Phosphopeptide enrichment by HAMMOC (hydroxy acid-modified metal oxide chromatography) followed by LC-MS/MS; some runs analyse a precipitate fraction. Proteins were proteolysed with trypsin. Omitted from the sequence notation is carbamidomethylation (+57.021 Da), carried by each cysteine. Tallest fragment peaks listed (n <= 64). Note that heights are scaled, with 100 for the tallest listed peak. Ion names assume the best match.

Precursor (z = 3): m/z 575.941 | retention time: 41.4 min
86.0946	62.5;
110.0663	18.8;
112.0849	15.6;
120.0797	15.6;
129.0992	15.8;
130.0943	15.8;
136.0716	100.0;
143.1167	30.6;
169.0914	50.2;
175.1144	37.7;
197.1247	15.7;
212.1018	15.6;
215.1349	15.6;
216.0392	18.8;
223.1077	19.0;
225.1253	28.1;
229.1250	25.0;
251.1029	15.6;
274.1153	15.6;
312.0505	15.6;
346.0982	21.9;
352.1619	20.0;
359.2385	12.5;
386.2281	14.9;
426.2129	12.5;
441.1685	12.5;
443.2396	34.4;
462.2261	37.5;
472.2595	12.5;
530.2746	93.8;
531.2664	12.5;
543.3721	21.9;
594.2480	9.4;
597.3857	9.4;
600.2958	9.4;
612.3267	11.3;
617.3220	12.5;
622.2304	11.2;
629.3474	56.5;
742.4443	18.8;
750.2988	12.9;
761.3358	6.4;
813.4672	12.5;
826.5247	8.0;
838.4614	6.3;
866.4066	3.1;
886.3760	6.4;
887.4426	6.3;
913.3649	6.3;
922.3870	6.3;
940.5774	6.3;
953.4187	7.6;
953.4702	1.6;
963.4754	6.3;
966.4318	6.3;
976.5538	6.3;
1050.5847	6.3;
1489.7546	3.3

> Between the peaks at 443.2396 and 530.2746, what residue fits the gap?
Between the peaks lies a gap of 87.0350, matching serine (S), for which the residue mass is 87.0320.

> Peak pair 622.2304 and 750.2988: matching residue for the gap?
The distance between the peaks is 128.0684, which fits the residue mass of glutamine (Q), 128.0586.

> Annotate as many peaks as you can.
- y1 +R, 175.1144
- y3 +PN, 386.2281
- y4 +G, 443.2396
- y5 +S, 530.2746
- y6 +V, 629.3474
- y7 +L, 742.4443
- y8 +A, 813.4672
- y9 +Y, 976.5538
- b2 +LD, 229.1250
- b5 +DDY, 622.2304
- b6 +Q, 750.2988
- b7 +Y, 913.3649
- y4-NH3, 426.2129
- y6-NH3, 612.3267
- b4-H2O, 441.1685
- b8-H2O, 966.4318
- a5, 594.2480
- internal DDD, 346.0982
- L/I immonium, 86.0946
- R-NH3 immonium, 112.0849

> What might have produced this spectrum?
LDDDYQYALVSGPNR
Confidence in the match: confident, 99%

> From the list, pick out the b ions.
b2, b5, b6 and b7.